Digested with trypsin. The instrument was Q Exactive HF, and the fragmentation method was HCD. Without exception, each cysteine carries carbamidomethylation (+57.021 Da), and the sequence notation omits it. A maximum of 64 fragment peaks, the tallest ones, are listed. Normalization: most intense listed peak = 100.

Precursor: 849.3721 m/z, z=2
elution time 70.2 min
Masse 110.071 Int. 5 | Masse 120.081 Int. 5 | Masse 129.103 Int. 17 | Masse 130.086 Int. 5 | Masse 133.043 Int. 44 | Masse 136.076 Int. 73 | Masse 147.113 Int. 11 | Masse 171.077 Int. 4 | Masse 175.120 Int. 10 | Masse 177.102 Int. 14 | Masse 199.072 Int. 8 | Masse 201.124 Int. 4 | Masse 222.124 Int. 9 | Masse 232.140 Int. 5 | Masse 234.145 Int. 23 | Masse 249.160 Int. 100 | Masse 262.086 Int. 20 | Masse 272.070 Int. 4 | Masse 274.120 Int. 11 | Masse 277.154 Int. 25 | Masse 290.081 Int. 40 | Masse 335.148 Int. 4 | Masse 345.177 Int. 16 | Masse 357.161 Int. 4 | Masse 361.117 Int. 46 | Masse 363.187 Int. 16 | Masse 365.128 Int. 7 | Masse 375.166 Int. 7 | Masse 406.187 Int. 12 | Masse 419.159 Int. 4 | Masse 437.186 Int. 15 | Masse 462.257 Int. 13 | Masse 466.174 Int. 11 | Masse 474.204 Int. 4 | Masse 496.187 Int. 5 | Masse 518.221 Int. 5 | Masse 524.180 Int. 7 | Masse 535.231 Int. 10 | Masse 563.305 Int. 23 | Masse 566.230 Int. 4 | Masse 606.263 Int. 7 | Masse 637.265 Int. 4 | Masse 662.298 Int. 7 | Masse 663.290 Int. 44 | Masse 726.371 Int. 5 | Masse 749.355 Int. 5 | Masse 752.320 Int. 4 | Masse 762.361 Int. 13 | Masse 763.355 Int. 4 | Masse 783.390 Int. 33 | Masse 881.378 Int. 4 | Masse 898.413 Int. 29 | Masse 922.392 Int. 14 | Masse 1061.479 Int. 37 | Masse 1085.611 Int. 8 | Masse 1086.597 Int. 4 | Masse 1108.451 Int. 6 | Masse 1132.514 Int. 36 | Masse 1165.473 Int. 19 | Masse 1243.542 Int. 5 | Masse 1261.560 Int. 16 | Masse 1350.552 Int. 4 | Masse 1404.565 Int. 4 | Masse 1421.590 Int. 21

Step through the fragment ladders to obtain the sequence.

Precursor at m/z 849.3721 and 2+, hence neutral mass 1696.730 Da.

From the C-terminus, the y series, with water plus one proton (19.018) as its origin:
y1 147.113: +128.095 = K
y2 234.145: +87.032 = S
y3 363.187: +129.042 = E
y4 462.257: +99.070 = V
y5 563.305: +101.048 = T
y6 726.371: +163.066 = Y
y7 783.390: +57.019 = G
y8 898.413: +115.023 = D
y9 1061.479: +163.066 = Y
y10 1132.514: +71.035 = A
y11 1261.560: +129.046 = E
y12 1421.590: +160.030 = C(+57.02)
From: last y ion; to: whole peptide (MH+); difference: 276.15 = a mass that would fit L/I + Y

b series, N-terminal end first, starting from the mass of a proton (1.007):
b2 277.154: +276.147 = a mass that would fit L/I + Y
b3 437.186: +160.032 = C(+57.02)
b4 566.230: +129.044 = E
b5 637.265: +71.035 = A

Partial sequence: {276.147}CEAYDGYTVESK.

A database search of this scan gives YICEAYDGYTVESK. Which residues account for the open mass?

YI accounts for the 276.147 gap (calc. 276.147).
Peptide mass: 1696.729 Da (calculated).

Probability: 99%
Peak assignments: [(129.10, "y1-H2O"), (130.09, "y1-NH3"), (133.04, "imm(C(cam))"), (136.08, "imm(Y)"), (147.11, "y1"), (201.12, "TV internal"), (234.15, "y2"), (249.16, "a2"), (262.09, "CE-CO internal"), (272.07, "CE-H2O internal"), (274.12, "IC internal"), (277.15, "b2"), (290.08, "CE internal"), (345.18, "y3-H2O"), (361.12, "CEA internal"), (363.19, "y3"), (437.19, "b3"), (462.26, "y4"), (474.20, "ICEA internal"), (524.18, "CEAY internal"), (563.31, "y5"), (566.23, "b4"), (637.27, "b5"), (726.37, "y6"), (783.39, "y7"), (898.41, "y8"), (1061.48, "y9"), (1132.51, "y10"), (1243.54, "y11-H2O"), (1261.56, "y11"), (1404.57, "y12-NH3"), (1421.59, "y12")]